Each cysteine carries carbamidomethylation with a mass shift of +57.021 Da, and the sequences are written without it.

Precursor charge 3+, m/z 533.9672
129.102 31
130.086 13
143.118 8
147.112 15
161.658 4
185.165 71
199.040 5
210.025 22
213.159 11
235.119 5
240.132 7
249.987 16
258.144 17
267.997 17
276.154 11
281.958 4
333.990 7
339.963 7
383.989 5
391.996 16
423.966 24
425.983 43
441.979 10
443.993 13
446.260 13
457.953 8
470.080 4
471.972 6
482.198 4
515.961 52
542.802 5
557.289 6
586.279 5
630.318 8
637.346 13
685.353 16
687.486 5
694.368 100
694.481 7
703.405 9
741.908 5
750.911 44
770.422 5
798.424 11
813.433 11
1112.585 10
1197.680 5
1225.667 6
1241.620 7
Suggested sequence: VINWREVKEGIEK (confident, 99%)
Modifications: none
Chemical formula: C72H118N20O21
Calculated mass: 1598.8780 Da
Precursor error: +1.1 ppm
Explained intensity: 48%
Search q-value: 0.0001
Order not shown by the fragments: W4-E6, V7-E9, G10-I11
Interpreted peaks: {"129.10": "y1-H2O", "130.09": "y1-NH3", "147.11": "y1", "185.17": "a2", "213.16": "b2", "258.14": "y2-H2O", "276.15": "y2", "446.26": "y4", "557.29": "y5-H2O", "637.35": "y10²⁺", "694.37": "y11²⁺", "741.91": "y12-H2O²⁺", "750.91": "y12²⁺", "798.42": "b6"}

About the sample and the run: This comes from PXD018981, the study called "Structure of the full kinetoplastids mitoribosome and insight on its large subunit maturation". Species listed for the study: Leishmania tarentolae and Trypanosoma cruzi cruzi. The protein sample was treated with trypsin for digestion. The experiment used Q Exactive as its mass spectrometer.